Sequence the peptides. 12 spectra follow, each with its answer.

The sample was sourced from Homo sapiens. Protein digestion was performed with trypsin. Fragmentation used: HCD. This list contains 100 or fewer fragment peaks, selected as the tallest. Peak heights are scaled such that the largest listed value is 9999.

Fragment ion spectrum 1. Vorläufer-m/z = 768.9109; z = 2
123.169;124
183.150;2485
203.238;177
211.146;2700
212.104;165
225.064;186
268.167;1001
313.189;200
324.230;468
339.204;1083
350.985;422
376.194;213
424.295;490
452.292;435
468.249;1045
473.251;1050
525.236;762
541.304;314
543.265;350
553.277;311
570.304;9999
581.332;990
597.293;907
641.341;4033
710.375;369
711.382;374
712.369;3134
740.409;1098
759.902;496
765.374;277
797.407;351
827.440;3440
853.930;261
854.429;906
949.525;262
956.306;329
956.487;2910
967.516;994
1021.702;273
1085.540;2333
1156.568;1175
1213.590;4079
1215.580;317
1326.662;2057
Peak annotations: y4 at 376.194; y5 +P at 473.251; y6 +P at 570.304; y7 +A at 641.341; y8 +V at 740.409; y9 +S at 827.440; y10 +E at 956.487; y11 +E at 1085.540; y11^2 at 543.265; y12 +A at 1156.568; y13 +G at 1213.590; y14 +L at 1326.662; y15^2 +P at 712.369; b2 +LP at 211.146; b3 +L at 324.230; b5 +GA at 452.292; b6 +E at 581.332; b7 +E at 710.375; b8 +S at 797.407; b10 +VA at 967.516; y6-NH3 at 553.277; a2 at 183.150; a5 at 424.295; precursor-H2O^2 at 759.902; internal-PGG at 212.104; internal-PLG at 268.167; internal-PLGA at 339.204; internal-PLGAE at 468.249; internal-PLGAEE at 597.293
Sequences that fit:
* LPLGAEESVAPPGGSR, 99%
Neutral mass: 1535.807 Da

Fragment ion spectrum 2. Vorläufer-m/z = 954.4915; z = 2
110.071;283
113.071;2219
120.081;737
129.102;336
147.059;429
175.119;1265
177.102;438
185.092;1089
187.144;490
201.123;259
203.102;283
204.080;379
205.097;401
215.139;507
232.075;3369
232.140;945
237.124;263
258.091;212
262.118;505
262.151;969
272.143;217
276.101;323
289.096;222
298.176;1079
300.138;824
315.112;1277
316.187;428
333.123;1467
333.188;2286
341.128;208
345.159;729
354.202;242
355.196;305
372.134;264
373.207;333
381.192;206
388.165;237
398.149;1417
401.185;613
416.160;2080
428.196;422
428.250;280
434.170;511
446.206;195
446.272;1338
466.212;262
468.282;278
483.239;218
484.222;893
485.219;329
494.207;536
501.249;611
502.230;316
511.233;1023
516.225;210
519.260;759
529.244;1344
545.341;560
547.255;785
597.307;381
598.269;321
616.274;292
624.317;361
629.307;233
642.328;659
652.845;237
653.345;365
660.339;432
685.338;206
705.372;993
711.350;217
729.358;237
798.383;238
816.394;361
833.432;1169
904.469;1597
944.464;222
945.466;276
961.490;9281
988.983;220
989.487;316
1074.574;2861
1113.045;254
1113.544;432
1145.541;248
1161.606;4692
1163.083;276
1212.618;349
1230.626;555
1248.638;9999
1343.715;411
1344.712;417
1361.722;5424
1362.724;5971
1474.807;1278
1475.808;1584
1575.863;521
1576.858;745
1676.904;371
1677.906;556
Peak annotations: y1 +R at 175.119; y2 +S at 262.151; y3 +A at 333.188; y4 +I at 446.272; y5 +V at 545.341; y6 +C(+57.02) at 705.372; y7 +Q at 833.432; y8 +A at 904.469; y9 +G at 961.490; y10 +L at 1074.574; y11 +S at 1161.606; y12 +S at 1248.638; y13 +L at 1361.722; y14 +L at 1474.807; y15 +T at 1575.863; y16 +T at 1676.904; b2 +(+43.01)-GM at 232.075; b3 +T at 333.123; b4 +T at 434.170; b5 +L at 547.255; b6 +L at 660.339; y9-NH3 at 944.464; y12-H2O at 1230.626; y13-H2O at 1343.715; b3-H2O at 315.112; b4-H2O at 416.160; b5-H2O at 529.244; b6-H2O at 642.328; b7-H2O at 729.358; b8-H2O at 816.394; a2 at 204.080; a5 at 519.260; internal-TT-H2O at 185.092; internal-TL-CO at 187.144; internal-LS at 201.123; internal-TT at 203.102; internal-TL at 215.139; internal-QC(+57.02) at 289.096; internal-TTL-H2O at 298.176; internal-TTL at 316.187; internal-QC(+57.02)V at 388.165; internal-QC(+57.02)VI at 501.249; y13-H2O+i at 1344.712; y13+i at 1362.724; y14+i at 1475.808; y15+i at 1576.858; y16+i at 1677.906
Sequences that fit:
* (+43.01)-GMTTLLSSLGAQC(+57.02)VIASR, 99%
Neutral mass: 1906.968 Da

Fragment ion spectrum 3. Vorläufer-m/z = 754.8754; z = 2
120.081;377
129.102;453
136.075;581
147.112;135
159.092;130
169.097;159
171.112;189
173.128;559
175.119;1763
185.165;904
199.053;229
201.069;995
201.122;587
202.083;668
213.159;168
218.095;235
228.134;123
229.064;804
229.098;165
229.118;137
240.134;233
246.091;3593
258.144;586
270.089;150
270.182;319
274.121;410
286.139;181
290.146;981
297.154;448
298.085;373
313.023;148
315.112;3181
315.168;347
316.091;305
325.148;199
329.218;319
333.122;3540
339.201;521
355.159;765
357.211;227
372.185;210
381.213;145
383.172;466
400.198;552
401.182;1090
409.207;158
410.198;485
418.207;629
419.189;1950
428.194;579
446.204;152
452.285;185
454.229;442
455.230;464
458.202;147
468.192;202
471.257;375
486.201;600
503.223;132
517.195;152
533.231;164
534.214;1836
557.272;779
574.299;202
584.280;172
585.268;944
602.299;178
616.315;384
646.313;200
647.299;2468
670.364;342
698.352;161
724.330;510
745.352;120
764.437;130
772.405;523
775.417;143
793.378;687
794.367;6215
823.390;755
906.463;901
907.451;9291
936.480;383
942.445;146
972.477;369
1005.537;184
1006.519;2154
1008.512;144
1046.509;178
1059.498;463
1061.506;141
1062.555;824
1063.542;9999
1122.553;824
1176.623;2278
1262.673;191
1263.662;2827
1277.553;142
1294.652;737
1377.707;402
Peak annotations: y1 +R at 175.119; y2 +N(+0.98) at 290.146; y3 +E at 419.189; y4 +D at 534.214; y5 +L at 647.299; y6 +F at 794.367; y7 +L at 907.451; y7^2 at 454.229; y8 +V at 1006.519; y9 +G at 1063.542; y10 +L at 1176.623; y11 +S at 1263.662; y12 +N at 1377.707; b2 +MN at 246.091; b3 +S at 333.122; b4 +L at 446.204; b5 +G at 503.223; b6 +V at 602.299; y9-NH3 at 1046.509; b2-NH3 at 229.064; b3-H2O at 315.112; b4-H2O at 428.194; b5-NH3 at 486.201; b6-H2O at 584.280; b6-NH3 at 585.268; b7-NH3 at 698.352; a2 at 218.095; a6 at 574.299; internal-LG at 171.112; internal-SL-CO at 173.128; internal-VL-CO at 185.165; internal-SL at 201.122; internal-NS at 202.083; internal-VL at 213.159; internal-LD at 229.118; internal-SLG-H2O at 240.134; internal-SLG at 258.144; internal-LGV at 270.182; internal-NSL-H2O at 297.154; internal-NSL at 315.168; internal-SLGV at 357.211; internal-NSLG at 372.185; Imm-F at 120.081
Sequences that fit:
* MNSLGVLFLDEN(+0.98)R, 99%
Neutral mass: 1507.736 Da

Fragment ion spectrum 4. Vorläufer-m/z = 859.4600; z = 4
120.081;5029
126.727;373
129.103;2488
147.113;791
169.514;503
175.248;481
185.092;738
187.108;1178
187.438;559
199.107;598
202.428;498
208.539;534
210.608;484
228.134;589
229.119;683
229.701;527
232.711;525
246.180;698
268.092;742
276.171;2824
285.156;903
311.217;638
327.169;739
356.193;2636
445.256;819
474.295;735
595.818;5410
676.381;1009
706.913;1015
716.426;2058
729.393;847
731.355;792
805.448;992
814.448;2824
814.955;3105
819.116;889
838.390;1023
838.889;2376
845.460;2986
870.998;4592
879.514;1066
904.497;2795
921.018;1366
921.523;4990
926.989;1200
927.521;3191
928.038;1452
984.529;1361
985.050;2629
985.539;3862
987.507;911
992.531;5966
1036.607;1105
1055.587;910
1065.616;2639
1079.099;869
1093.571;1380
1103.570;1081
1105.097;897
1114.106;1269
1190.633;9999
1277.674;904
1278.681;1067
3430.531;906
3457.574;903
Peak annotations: y1 +K at 147.113; y2 +V at 246.180; y4 +DL at 474.295; y6 +LE at 716.426; y7 +E at 845.460; y8 +F at 992.531; y9 +T at 1093.571; y10 +P at 1190.633; y10^2 at 595.818; y11 +S at 1277.674; b2 +SV at 187.108; b9 at 1065.616; b12^2 +PHI at 706.913; b14^2 +SQ at 814.448; b15^2 +L at 870.998; b16^2 +L at 927.521; b17^2 +D at 985.050; b19^2 +TS at 1079.099; b26^3 at 987.507; y1-H2O at 129.103; b14-H2O^2 at 805.448; b20-NH3^2 at 1114.106; internal-SP at 185.092; internal-PT at 199.107; internal-LD at 229.119; internal-FK at 276.171; internal-PHISQL at 676.381; Imm-F at 120.081; b14^2+i at 814.955; y11+i at 1278.681
Sequences that fit:
* SVFKPFIFVPHISQLLDTSSPTFELEDLVK isolated at M+1, 85%
* anything else, 15%
Neutral mass: 3433.811 Da (M+1 peak)

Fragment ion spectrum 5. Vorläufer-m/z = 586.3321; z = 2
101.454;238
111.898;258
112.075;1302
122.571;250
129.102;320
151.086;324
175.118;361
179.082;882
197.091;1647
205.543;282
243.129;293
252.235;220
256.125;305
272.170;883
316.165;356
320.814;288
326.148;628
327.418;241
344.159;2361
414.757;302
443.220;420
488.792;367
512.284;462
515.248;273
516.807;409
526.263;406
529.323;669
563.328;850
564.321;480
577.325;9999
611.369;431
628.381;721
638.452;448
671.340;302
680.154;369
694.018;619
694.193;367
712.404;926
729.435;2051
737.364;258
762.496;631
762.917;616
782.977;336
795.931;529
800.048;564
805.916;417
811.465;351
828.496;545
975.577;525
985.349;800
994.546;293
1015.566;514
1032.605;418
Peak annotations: y1 +R at 175.118; y2 +P at 272.170; y4 +TR at 529.323; y5 +V at 628.381; y6 +T at 729.435; y7 +V at 828.496; y7^2 at 414.757; y8 +F at 975.577; y9 +G at 1032.605; y9^2 at 516.807; b2 +(+42.01)-PG at 197.091; b3 +F at 344.159; b4 +V at 443.220; y4-NH3 at 512.284; y5-NH3 at 611.369; y6-NH3 at 712.404; y7-NH3 at 811.465; y9-NH3 at 1015.566; b2-H2O at 179.082; b3-H2O at 326.148; b5-H2O at 526.263; a1 at 112.075; a3 at 316.165; precursor-H2O^2 at 577.325
Sequences that fit:
* (+42.01)-PGFVTVTRPR, 99%
Neutral mass: 1170.650 Da

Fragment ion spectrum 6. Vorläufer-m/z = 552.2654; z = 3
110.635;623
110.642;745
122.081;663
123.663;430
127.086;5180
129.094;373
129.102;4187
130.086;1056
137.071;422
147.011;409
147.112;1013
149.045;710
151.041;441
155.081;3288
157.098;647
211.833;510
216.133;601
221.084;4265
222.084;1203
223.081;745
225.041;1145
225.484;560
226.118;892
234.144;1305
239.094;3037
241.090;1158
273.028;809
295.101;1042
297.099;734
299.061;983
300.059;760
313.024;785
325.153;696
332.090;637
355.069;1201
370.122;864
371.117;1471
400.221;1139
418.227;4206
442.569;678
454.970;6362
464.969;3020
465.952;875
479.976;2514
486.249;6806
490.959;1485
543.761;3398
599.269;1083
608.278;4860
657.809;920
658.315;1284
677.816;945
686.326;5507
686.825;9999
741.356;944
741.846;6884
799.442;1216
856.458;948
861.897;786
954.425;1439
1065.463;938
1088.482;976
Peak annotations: y1 +K at 147.112; y2 +S at 234.144; y4 +PS at 418.227; y7 +RPQ at 799.442; y7^2 at 400.221; y9^2 +GD at 486.249; y10^2 +D at 543.761; y11^2 +E at 608.278; y12^2 +V at 657.809; y13^2 +G at 686.326; b2 +GP at 155.081; y1-H2O at 129.102; y1-NH3 at 130.086; y2-H2O at 216.133; y11-H2O^2 at 599.269; y13-NH3^2 at 677.816; y14-H2O^2 at 741.356; y14-NH3^2 at 741.846; b2-H2O at 137.071; b13-H2O^2 at 658.315; a2 at 127.086; internal-GV at 157.098; internal-PQ at 226.118; y13^2+i at 686.825
Sequences that fit:
* GPQGVEDGDRPQPSSK isolated at M+1, 90%
Neutral mass: 1653.774 Da (M+1 peak)

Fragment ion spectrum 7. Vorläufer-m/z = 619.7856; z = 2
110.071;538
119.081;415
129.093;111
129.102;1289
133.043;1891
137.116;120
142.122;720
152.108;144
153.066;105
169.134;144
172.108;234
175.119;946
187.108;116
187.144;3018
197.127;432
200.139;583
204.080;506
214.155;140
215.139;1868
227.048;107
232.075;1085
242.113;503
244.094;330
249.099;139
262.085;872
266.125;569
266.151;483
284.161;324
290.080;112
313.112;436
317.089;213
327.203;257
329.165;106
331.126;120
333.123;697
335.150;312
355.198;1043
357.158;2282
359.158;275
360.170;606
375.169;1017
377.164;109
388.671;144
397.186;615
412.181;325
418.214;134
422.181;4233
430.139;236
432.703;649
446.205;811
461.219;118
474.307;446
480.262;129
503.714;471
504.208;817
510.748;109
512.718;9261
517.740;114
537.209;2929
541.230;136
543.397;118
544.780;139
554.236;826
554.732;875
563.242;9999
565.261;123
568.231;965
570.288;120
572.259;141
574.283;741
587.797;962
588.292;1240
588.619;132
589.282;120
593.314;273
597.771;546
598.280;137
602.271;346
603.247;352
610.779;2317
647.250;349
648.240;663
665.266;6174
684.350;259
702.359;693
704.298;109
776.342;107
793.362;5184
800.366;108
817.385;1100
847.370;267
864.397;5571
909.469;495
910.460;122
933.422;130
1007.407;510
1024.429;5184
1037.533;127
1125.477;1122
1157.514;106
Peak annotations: y1 +R at 175.119; y2 +C(+57.02) at 335.150; y3 +S at 422.181; y4 +D at 537.209; y5 +Q at 665.266; y6 +K at 793.362; y6^2 at 397.186; y7 +A at 864.397; y7^2 at 432.703; y8 +C(+57.02) at 1024.429; y8^2 at 512.718; y9 +T at 1125.477; y9^2 at 563.242; b2 +IT at 215.139; b3 +C(+57.02) at 375.169; b4 +A at 446.205; b6 +KQ at 702.359; b7 +D at 817.385; y5-H2O at 647.250; y5-NH3 at 648.240; y6-NH3 at 776.342; y6-NH3^2 at 388.671; y7-NH3 at 847.370; y8-NH3 at 1007.407; y8-H2O^2 at 503.714; y8-NH3^2 at 504.208; y9-H2O^2 at 554.236; y9-NH3^2 at 554.732; b2-H2O at 197.127; b3-H2O at 357.158; b6-H2O at 684.350; b7-NH3 at 800.366; a2 at 187.144; a4 at 418.214; precursor-H2O^2 at 610.779; internal-AK at 200.139; internal-C(+57.02)A-CO at 204.080; internal-C(+57.02)A at 232.075; internal-QD at 244.094; internal-TC(+57.02) at 262.085; internal-QDS-H2O at 313.112; internal-QDS at 331.126; internal-TC(+57.02)A at 333.123; internal-C(+57.02)AK at 360.170; internal-TC(+57.02)AK at 461.219; Imm-C(cam) at 133.043
Sequences that fit:
* ITC(+57.02)AKQDSC(+57.02)R, 99%
Neutral mass: 1237.557 Da

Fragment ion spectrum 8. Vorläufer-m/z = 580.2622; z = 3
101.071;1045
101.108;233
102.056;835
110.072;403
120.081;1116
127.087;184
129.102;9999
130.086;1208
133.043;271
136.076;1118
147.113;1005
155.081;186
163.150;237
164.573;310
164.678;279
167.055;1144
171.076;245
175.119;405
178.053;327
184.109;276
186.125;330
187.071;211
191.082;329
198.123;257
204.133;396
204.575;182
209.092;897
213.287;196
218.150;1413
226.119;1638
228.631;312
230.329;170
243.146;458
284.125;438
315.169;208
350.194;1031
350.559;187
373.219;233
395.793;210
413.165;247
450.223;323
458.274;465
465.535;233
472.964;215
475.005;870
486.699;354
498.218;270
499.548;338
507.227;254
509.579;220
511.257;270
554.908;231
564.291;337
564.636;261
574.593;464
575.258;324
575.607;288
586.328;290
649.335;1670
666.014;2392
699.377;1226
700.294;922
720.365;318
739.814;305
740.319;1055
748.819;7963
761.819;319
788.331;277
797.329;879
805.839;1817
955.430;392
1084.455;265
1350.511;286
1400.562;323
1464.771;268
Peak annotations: y1 +K at 147.113; y2 +A at 218.150; y4 +C(+57.02)E at 507.227; y7 +EYR at 955.430; y11^2 at 700.294; y12^2 +P at 748.819; y12^3 at 499.548; y13^2 +N at 805.839; b2 +KN at 243.146; y1-H2O at 129.102; y1-NH3 at 130.086; y12-H2O^2 at 739.814; y13-NH3^2 at 797.329; b2-NH3 at 226.119; b13-NH3^2 at 788.331; a1 at 101.108; internal-PGE at 284.125; internal-PGEE at 413.165; Imm-E at 102.056; Imm-C(cam) at 133.043; Imm-Y at 136.076
Sequences that fit:
* KNPGEEEEYRC(+57.02)EAK, 99%
Neutral mass: 1737.765 Da

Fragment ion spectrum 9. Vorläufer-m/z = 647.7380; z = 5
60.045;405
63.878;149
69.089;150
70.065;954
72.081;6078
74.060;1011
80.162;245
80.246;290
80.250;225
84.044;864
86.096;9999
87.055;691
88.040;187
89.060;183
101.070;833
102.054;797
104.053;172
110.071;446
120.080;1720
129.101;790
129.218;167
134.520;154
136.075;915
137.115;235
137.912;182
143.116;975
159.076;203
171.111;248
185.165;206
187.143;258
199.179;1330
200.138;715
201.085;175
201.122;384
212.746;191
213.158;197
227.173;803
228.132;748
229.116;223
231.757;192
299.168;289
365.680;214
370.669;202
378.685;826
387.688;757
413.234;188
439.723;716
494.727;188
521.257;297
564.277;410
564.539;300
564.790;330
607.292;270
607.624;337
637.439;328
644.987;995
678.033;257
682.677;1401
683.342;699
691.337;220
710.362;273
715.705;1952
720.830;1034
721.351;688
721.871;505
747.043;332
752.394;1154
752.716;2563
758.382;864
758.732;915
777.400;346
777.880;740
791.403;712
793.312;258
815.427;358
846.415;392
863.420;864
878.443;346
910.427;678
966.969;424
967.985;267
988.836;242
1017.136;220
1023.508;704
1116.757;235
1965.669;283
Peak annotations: y8^2 at 521.257; y12^2 at 720.830; y13^2 +I at 777.400; y14^3 +H at 564.277; y15^2 +E at 910.427; y15^3 at 607.292; y16^2 +I at 966.969; y16^3 at 644.987; y17^2 +L at 1023.508; y17^3 at 682.677; y18^3 +V at 715.705; y19^3 +Q at 758.382; y20^3 +V at 791.403; b8 at 863.420; y11-H2O^2 at 683.342; b7-H2O^2 at 387.688; b8-NH3 at 846.415; internal-AV-CO at 143.116; internal-SA at 159.076; internal-AV at 171.111; internal-VL-CO at 185.165; internal-LI-CO at 199.179; internal-VQ-CO at 200.138; internal-AE at 201.085; internal-LD-CO at 201.122; internal-VL at 213.158; internal-LI at 227.173; internal-VQ at 228.132; internal-LD at 229.116; internal-AVQ at 299.168; Imm-S at 60.045; Imm-V at 72.081; Imm-T at 74.060; Imm-E-H2O at 84.044; Imm-L/I at 86.096; Imm-N at 87.055; Imm-D at 88.040; Imm-Q at 101.070; Imm-E at 102.054; Imm-H at 110.071; Imm-F at 120.080; Imm-Y at 136.075; y15^3+i at 607.624
Sequences that fit:
* KFDVNTSAVQVLIEHIGNLDRAYEFAER, 90%
Neutral mass: 3233.654 Da

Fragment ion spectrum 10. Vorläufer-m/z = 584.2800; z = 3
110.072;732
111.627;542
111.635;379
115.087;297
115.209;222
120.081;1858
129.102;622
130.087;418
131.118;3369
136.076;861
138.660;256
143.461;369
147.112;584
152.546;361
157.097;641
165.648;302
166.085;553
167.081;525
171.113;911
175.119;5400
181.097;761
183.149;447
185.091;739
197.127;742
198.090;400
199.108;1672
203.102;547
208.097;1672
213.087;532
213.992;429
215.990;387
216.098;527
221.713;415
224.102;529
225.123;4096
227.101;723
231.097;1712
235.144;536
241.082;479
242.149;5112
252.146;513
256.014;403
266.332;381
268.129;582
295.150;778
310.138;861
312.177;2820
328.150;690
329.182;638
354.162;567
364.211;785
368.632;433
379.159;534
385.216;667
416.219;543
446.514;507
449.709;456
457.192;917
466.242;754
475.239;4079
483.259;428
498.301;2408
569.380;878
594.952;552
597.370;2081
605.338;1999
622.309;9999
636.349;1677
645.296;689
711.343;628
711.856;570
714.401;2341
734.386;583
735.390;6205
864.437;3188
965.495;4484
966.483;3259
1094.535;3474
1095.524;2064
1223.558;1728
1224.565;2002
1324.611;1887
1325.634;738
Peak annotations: y1 +R at 175.119; y2 +H at 312.177; y3 +Y at 475.239; y4 +F at 622.309; y5 +I at 735.390; y6 +E at 864.437; y7 +T at 965.495; y8 +E at 1094.535; y9 +E at 1223.558; y10 +T at 1324.611; y11^2 +P at 711.343; b2 +IQ at 242.149; b3 +S at 329.182; y2-NH3 at 295.150; b2-NH3 at 225.123; internal-SP-CO at 157.097; internal-SP-H2O at 167.081; internal-PT-CO at 171.113; internal-PT-H2O at 181.097; internal-SP at 185.091; internal-PT at 199.108; internal-TE-CO at 203.102; internal-TE-H2O at 213.087; internal-QS at 216.098; internal-TE at 231.097; internal-PTE-H2O at 310.138; internal-PTE at 328.150; internal-PTEE at 457.192; Imm-H at 110.072; Imm-F at 120.081; Imm-Y at 136.076; y9+i at 1224.565
Sequences that fit:
* IQSPTEETEIFYHR isolated at M+1, 90%
Neutral mass: 1749.818 Da (M+1 peak)

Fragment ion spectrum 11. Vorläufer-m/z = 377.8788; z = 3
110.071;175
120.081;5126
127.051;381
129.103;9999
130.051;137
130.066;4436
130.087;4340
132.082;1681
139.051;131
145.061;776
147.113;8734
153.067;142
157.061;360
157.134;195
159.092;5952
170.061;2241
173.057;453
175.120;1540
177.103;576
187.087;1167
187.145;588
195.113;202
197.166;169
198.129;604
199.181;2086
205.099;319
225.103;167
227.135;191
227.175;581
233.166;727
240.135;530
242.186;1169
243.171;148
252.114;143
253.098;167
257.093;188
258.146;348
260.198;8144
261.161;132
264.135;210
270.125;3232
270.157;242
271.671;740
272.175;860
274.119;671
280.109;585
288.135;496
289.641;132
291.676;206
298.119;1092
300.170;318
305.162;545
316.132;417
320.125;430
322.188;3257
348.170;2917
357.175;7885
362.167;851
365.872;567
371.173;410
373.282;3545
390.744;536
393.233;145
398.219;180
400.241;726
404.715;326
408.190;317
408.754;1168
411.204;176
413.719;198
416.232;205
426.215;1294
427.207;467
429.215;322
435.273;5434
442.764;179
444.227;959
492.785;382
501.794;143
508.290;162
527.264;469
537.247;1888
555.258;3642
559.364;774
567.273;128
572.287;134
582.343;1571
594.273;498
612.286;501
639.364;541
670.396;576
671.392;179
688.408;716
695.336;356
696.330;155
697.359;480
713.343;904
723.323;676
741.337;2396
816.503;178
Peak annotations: y1 +K at 147.113; y2 +I at 260.198; y3 +I at 373.282; y3^2 at 187.145; y4 +W at 559.364; y5 +E at 688.408; y6 +K at 816.503; y6^2 at 408.754; y7^2 +W at 501.794; b2 +EW at 316.132; b3 +K at 444.227; y1-H2O at 129.103; y1-NH3 at 130.087; y2-H2O at 242.186; y2-NH3 at 243.171; y4-NH3^2 at 271.671; y5-H2O at 670.396; y6-NH3^2 at 400.241; y7-H2O^2 at 492.785; b2-H2O at 298.119; b3-H2O at 426.215; b4-H2O at 555.258; b5-H2O at 741.337; b5-H2O^2 at 371.173; a2 at 288.135; a3 at 416.232; internal-EWI-H2O at 411.204; internal-EWI at 429.215; Imm-W at 159.092
Sequences that fit:
* EWKEWIIK, 99%
Neutral mass: 1130.615 Da

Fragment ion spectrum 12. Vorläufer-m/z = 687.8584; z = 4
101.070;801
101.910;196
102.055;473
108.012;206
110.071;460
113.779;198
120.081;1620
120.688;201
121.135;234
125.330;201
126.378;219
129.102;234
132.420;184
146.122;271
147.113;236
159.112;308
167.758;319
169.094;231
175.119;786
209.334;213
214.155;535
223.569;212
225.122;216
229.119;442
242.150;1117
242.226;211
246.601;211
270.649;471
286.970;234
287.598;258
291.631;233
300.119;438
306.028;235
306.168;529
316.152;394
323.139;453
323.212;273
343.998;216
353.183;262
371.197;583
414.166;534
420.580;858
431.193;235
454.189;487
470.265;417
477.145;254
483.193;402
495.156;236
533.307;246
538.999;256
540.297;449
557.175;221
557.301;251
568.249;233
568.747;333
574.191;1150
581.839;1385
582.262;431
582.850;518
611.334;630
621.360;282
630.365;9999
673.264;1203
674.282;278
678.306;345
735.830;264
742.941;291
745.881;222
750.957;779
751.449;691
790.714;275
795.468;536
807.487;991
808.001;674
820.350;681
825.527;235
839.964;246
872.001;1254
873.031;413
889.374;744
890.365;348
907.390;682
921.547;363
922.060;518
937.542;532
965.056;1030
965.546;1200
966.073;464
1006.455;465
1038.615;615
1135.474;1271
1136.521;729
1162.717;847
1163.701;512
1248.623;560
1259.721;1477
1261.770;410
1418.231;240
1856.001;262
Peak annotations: y1 +R at 175.119; y4 +HLD at 540.297; y4^2 at 270.649; y5 +A at 611.334; y5^2 at 306.168; y10^2 at 533.307; y11^2 +P at 581.839; y12 +P at 1259.721; y12^2 at 630.365; y12^3 at 420.580; y15^2 +LQL at 807.487; y16^2 +E at 872.001; y17^2 +V at 921.547; y18^2 +S at 965.056; b3 +PSD at 300.119; b4 +N at 414.166; b5 +C(+57.02) at 574.191; b6 +V at 673.264; b10 at 1135.474; y12-H2O^2 at 621.360; b5-NH3 at 557.175; internal-LQ-CO at 214.155; internal-VE at 229.119; internal-LQ at 242.150; internal-SVE at 316.152; internal-VELQ at 470.265; Imm-Q at 101.070; Imm-E at 102.055; Imm-H at 110.071; Imm-F at 120.081
Sequences that fit:
* PSDNC(+57.02)VFSVELQLPPKAAALAHLDR, 99%
Neutral mass: 2747.404 Da